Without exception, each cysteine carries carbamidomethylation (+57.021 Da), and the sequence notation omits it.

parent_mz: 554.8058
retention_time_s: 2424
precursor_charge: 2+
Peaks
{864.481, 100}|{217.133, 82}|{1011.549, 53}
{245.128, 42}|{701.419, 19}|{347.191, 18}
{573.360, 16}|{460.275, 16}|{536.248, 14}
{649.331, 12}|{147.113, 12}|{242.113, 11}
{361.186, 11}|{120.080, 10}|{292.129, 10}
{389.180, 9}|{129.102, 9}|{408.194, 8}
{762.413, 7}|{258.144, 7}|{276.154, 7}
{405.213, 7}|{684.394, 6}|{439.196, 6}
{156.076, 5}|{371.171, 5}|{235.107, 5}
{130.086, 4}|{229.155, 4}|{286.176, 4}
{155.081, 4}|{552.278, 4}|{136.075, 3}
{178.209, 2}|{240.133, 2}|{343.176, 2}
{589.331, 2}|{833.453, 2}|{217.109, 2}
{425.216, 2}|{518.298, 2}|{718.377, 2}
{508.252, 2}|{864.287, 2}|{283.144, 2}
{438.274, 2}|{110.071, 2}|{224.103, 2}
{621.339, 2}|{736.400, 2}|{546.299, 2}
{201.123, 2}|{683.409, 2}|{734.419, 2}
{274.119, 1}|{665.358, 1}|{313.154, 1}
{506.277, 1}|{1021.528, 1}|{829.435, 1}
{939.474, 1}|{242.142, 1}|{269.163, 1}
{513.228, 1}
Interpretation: PFYQLLAEK, 0.99
Mods: none
Theoretical neutral mass: 1107.5964 Da
Precursor mass error: +0.5 ppm
Matched intensity: 83%
Bonds covered: 8 of 8
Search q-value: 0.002
Precursor neutral mass: 1107.597 Da
Order not shown by the fragments: none
Interpreted peaks: imm. F at 120.080; y(1)-H2O at 129.102; y(1)-NH3 at 130.086; imm. Y at 136.075; y(1) at 147.113; a(2) at 217.133; b(2) at 245.128; y(2)-H2O at 258.144; y(2) at 276.154; internal YQ at 292.129; y(3) at 347.191; internal YQL at 405.213; b(3) at 408.194; internal FYQ at 439.196; y(4) at 460.275; y(8)++ at 506.277; a(4) at 508.252; internal YQLL at 518.298; b(4) at 536.248; internal FYQL at 552.278; y(5) at 573.360; a(5) at 621.339; b(5) at 649.331; y(6)-H2O at 683.409; y(6)-NH3 at 684.394; y(6) at 701.419; a(6) at 734.419; b(6) at 762.413; b(7) at 833.453; y(7) at 864.481; y(8) at 1011.549

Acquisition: Acquisition: HCD on Orbitrap Fusion ETD. Material: synthetic peptides.